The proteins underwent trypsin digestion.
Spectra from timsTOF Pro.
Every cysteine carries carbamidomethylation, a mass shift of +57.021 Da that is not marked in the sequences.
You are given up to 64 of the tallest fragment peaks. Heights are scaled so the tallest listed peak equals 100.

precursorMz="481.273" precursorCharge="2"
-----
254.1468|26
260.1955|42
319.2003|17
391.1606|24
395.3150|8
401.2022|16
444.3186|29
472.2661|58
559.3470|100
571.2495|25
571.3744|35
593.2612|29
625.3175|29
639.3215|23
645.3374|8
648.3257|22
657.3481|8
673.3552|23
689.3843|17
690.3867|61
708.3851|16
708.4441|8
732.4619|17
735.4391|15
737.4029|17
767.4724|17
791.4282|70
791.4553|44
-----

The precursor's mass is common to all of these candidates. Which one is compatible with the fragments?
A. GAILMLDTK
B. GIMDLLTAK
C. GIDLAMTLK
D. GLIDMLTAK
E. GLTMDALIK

E, that is, GLTMDALIK. Tally of matched b and y ions: 0 for A, 2 for B, 2 for C, 2 for D and 5 for E.

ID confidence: secure, 99%
Marked peaks:
260.20	y2
444.32	y4
559.35	y5
690.39	y6
791.43	y7
673.36	y6-NH3
254.15	b3-H2O
571.25	b6-H2O
472.27	precursor-H2O 2+